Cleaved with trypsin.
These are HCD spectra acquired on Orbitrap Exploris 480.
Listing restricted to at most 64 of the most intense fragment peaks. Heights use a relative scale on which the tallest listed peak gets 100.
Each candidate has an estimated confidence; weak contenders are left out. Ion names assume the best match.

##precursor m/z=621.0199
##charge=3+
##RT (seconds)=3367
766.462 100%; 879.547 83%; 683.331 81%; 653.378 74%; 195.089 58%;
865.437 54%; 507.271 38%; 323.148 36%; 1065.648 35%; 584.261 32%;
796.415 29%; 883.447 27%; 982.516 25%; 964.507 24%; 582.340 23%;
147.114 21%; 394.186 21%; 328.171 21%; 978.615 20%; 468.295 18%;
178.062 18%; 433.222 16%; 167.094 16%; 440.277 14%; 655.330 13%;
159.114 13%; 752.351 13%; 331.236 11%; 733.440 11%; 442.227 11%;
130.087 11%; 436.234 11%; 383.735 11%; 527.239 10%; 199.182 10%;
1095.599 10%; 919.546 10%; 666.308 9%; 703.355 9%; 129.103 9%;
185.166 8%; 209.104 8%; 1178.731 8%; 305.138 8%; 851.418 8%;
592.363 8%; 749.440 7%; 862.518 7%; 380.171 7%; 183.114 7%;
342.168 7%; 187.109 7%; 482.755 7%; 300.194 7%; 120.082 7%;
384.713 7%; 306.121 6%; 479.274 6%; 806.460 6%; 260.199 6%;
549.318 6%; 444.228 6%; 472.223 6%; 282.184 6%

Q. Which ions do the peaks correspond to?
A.
147.114,y1 +K
260.199,y2 +I
331.236,y3 +A
468.295,y4 +H
582.340,y5 +N
653.378,y6 +A
766.462,y7 +L
383.735,y7++
879.547,y8 +I
440.277,y8++
978.615,y9 +V
1065.648,y10 +S
1178.731,y11 +L
195.089,b2 +GH
323.148,b3 +Q
380.171,b4 +G
527.239,b5 +F
584.261,b6 +G
683.331,b7 +V
342.168,b7++
796.415,b8 +L
883.447,b9 +S
442.227,b9++
982.516,b10 +V
1095.599,b11 +I
129.103,y1-H2O
130.087,y1-NH3
749.440,y7-NH3
862.518,y8-NH3
305.138,b3-H2O
306.121,b3-NH3
666.308,b7-NH3
865.437,b9-H2O
433.222,b9-H2O++
964.507,b10-H2O
482.755,b10-H2O++
167.094,a2
655.330,a7
159.114,int(SV-CO)
187.109,int(SV)
209.104,int(HA)
282.184,int(VLS-H2O)
300.194,int(VLS)
394.186,int(ANHA)
436.234,int(LANH)
120.082,Imm-F

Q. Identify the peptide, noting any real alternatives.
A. GHQGFGVLSVILANHAIK
Confidence in the match: secure, 99%
Alternatives: none

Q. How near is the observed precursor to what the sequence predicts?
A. The mass error is +0.5 ppm, as the calculated m/z is 621.0196.